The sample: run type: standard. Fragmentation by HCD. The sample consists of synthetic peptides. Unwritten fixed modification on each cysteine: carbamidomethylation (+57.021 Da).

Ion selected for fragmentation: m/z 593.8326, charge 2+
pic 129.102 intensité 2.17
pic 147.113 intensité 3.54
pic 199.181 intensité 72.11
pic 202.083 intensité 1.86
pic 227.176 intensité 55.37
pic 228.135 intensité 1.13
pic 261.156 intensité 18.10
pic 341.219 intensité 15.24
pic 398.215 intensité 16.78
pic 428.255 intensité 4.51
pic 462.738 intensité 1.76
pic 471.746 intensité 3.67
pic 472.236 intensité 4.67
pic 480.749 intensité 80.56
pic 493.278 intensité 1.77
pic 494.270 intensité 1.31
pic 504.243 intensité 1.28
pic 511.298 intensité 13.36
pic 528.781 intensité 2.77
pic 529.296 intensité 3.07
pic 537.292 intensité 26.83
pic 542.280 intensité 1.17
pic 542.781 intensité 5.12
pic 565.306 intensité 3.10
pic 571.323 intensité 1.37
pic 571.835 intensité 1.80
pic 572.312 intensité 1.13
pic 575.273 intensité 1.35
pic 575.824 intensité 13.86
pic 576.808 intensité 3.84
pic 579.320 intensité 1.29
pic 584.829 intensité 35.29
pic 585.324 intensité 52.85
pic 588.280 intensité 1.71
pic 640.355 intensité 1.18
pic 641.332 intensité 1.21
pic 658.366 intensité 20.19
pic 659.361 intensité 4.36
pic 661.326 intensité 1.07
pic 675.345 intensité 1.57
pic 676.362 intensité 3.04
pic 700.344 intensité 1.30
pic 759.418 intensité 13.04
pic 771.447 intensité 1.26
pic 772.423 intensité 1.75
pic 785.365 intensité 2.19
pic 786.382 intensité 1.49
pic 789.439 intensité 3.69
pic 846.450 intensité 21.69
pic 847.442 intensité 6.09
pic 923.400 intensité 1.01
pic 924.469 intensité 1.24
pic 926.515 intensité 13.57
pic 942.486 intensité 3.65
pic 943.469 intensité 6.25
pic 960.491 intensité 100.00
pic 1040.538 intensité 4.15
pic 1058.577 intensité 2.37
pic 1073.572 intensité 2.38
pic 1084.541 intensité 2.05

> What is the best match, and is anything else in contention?
LINSTFLHNK
Confidence in the match: 0.99

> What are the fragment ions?
y_1-H2O 129.102 | y_1 147.113 | a_2 199.181 | internal NS 202.083 | b_2 227.176 | internal IN 228.135 | y_2 261.156 | b_3 341.219 | y_3 398.215 | b_4 428.255 | y_8-H2O(2+) 471.746 | y_8-NH3(2+) 472.236 | y_8(2+) 480.749 | y_4-NH3 494.270 | y_4 511.298 | y_9-NH3(2+) 528.781 | b_5 529.296 | y_9(2+) 537.292 | p-H2O(2+) 584.829 | p-NH3(2+) 585.324 | y_5-NH3 641.332 | y_5 658.366 | b_6 676.362 | y_6 759.418 | b_7-H2O 771.447 | b_7-NH3 772.423 | b_7 789.439 | y_7 846.450 | b_8 926.515 | y_8-H2O 942.486 | y_8-NH3 943.469 | y_8 960.491 | b_9 1040.538 | y_9 1073.572

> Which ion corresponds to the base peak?
m/z 960.491: y_8, the last 8 residues (NSTFLHNK), charge 1+.

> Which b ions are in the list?
b2, b3, b4, b5, b6, b7, b8 and b9.

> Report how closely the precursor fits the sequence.
The calculated m/z is 593.8326, so the error is 0.0 ppm.

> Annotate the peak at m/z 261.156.
m/z 261.156 corresponds to y_2, i.e. the last 2 residues (NK), charge 1+.